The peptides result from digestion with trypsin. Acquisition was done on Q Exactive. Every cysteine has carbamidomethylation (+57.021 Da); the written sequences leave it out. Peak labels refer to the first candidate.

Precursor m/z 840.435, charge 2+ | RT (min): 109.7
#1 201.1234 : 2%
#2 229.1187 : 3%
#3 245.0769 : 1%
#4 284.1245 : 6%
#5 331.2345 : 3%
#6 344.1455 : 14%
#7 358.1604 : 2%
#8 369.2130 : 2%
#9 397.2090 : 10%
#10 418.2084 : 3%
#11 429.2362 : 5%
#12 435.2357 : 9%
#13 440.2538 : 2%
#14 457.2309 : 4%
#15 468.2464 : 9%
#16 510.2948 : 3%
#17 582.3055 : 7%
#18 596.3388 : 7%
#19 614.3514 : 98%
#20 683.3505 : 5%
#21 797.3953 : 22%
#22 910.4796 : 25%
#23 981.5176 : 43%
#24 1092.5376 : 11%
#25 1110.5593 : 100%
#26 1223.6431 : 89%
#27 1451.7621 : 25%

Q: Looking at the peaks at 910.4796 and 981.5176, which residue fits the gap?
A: That is a gap of 71.0380, so it matches alanine (A) (residue mass 71.0371).

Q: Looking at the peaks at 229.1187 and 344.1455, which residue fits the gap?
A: The match is aspartate (D): gap 115.0268, residue mass 115.0269.

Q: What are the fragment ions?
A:
m/z 435.24: y_3 +PYR
m/z 582.31: y_4 +F
m/z 683.35: y_5 +T
m/z 797.40: y_6 +N
m/z 910.48: y_7 +I
m/z 981.52: y_8 +A
m/z 1110.56: y_9 +E
m/z 1223.64: y_10 +I
m/z 1451.76: y_12 +DI
m/z 229.12: b_2 +VE
m/z 344.15: b_3 +D
m/z 457.23: b_4 +I
m/z 418.21: y_3-NH3
m/z 201.12: a_2
m/z 429.24: a_4
m/z 245.08: internal-ED
m/z 358.16: internal-EDI

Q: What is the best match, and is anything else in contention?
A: VEDIIEAINTFPYR, probability 0.99

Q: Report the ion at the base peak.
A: mz=1110.5593; ion=y_9; description=the last 9 residues (EAINTFPYR), charge 1+